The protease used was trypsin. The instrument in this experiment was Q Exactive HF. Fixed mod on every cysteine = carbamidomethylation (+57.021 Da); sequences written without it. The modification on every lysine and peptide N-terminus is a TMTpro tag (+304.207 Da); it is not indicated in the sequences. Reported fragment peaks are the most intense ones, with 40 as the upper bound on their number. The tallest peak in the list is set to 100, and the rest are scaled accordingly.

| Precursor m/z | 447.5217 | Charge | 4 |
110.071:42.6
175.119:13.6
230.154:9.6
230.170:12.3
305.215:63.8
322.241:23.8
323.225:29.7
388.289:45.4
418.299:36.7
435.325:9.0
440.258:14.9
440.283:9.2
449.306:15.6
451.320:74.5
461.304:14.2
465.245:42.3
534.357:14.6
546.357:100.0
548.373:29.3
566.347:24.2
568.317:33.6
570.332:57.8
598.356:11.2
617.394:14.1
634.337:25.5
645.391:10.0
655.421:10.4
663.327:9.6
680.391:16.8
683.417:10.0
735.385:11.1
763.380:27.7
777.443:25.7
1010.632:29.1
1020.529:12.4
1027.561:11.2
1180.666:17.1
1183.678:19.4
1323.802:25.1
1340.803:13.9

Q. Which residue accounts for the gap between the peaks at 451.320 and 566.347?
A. The step is 115.027; aspartate (D) has residue mass 115.027 and matches it.

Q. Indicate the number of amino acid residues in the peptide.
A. Number of residues: 7.

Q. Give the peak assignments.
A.
intact tag	305.22
y1	451.32
b1	465.25
y2	566.35
y3	680.39
y4	777.44
b3	1010.63

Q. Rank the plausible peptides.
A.
1) CIKPNDK (confidence 0.99)

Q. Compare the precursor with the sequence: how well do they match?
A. Calculated m/z: 447.5221; error: -0.9 ppm.

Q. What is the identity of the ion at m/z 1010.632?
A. mz=1010.632; ion=b3; description=the first 3 residues (CIK), charge 1+

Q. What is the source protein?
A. Unconventional myosin-Ib (Myo1b, Q05096), residues 595 to 601; it is shared, with other genes numbering 1.